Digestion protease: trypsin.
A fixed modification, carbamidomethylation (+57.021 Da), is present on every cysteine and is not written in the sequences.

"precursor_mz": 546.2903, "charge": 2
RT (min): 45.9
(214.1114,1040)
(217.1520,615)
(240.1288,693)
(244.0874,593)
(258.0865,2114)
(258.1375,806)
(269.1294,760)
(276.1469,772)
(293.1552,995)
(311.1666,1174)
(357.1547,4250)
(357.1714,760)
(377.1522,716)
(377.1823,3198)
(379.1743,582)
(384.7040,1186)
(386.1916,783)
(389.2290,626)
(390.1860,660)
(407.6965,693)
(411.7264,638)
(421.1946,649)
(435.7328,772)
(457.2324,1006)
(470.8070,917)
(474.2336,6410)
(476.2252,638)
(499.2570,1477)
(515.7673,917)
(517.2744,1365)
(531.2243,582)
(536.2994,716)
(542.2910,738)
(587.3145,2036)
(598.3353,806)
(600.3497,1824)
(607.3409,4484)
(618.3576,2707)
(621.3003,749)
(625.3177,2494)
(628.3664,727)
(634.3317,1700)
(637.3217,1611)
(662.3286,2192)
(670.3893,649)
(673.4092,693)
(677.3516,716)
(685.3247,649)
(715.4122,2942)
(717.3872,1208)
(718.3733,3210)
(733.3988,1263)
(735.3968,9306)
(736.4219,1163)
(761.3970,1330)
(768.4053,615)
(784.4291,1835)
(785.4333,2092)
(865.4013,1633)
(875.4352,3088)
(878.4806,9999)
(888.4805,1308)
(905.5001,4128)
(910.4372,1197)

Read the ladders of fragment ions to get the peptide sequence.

The uncharged mass of the precursor at m/z 546.2903 (2+) is 1090.566 Da.

y ladder (C-terminus first), start = water + proton (19.018):
y2 217.1520: +198.1342 = possibly V + V
y4 474.2336: +257.0816 = a gap that could be C(+57.02) + P, or E + Q
y5 587.3145: +113.0809 = L/I
y7 878.4806: +291.1661 = a gap that could be K + Y
Subtracting the last y ion from MH+: 213.09 = a gap that could be N + V

We read the b series from the N-terminus, starting from a proton (1.007):
b? 377.1823: +376.1750 = an unresolved gap
b? 618.3576: +241.1753 = a gap that could be K + L/I
b? 715.4122: +97.0546 = P
b? 875.4352: +160.0230 = C(+57.02)
End of the b ladder to MH+ - H2O: 198.13 = possibly V + V

Across the two ladders, b 377.1823 to the complement of y 878.4806: 163.08 = Y
Across the two ladders, b 377.1823 to the complement of y 587.3145: 128.08 = K

Result: [213.09]YKLPC[198.1342], incomplete where a mass is shown. I and L are not distinguished.

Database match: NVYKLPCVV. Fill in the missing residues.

The gap of 213.09 is NV, calculated 213.111.
The gap of 198.1342 is VV, calculated 198.137.
Calculated mass 1090.585 Da; observed 1090.566 Da.

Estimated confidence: 0.90
Assigned peaks:
- y2, 217.1520
- internal-PCV, 357.1547
- b3, 377.1823
- y4, 474.2336
- y5, 587.3145
- b5-H2O, 600.3497
- b5, 618.3576
- b6, 715.4122
- b7, 875.4352
- y7, 878.4806